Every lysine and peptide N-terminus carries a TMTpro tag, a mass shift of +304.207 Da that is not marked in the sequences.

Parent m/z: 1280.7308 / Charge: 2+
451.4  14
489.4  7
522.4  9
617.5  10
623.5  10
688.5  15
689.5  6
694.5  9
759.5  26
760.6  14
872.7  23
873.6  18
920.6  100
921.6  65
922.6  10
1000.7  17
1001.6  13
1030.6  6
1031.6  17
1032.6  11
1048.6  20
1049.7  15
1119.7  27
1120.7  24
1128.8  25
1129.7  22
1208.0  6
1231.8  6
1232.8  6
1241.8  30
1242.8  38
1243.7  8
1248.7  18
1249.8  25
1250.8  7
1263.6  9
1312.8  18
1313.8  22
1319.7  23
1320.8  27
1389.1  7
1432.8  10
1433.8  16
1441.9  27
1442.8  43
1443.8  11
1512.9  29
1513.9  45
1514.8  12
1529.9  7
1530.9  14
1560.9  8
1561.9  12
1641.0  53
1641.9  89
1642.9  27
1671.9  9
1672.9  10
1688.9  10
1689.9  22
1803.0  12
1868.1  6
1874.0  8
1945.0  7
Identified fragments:
m/z 451.4: y1
m/z 489.4: b2
m/z 522.4: y2
m/z 617.5: b3
m/z 623.5: y3
m/z 688.5: b4
m/z 689.5: b4 M+1
m/z 694.5: y4
m/z 759.5: b5
m/z 760.6: b5 M+1
m/z 872.7: b6
m/z 920.6: y6
m/z 921.6: y6 M+1
m/z 1000.7: b7
m/z 1001.6: b7 M+1
m/z 1030.6: y7-H2O
m/z 1031.6: y7-NH3
m/z 1032.6: y7-NH3 M+1
m/z 1048.6: y7
m/z 1049.7: y7 M+1
m/z 1119.7: y8
m/z 1120.7: y8 M+1
m/z 1128.8: b8
m/z 1129.7: b8 M+1
m/z 1231.8: y9-NH3
m/z 1241.8: b9
m/z 1248.7: y9
m/z 1312.8: b10
m/z 1319.7: y10
m/z 1432.8: y11
m/z 1441.9: b11
m/z 1512.9: b12
m/z 1560.9: y12
m/z 1641.0: b13
m/z 1671.9: y13-NH3
m/z 1672.9: y13-NH3 M+1
m/z 1688.9: y13
What it could be:
1. ALQAAIQQLAEAQPEATAK | 0.99
Mods: only the fixed ones
Intensity explained: 60%
Bond coverage: 16 of 18
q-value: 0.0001
Protein: Stalled ribosome sensor GCN1 (GCN1, Q92616)
Position in protein: 69-87
Species: Homo sapiens
Order taken from the database: A1-L2, P14-E15

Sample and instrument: This sample is of Homo sapiens origin. Conditions of this sample: strain: HEK293T; material: cultured cells; extract: AHA-labelled newly synthesized proteins, streptavidin enrichment. Proteolytic enzyme: trypsin. Instrument: Orbitrap Fusion Lumos, CID. Fragment masses are of low resolution, good to about 0.5 m/z.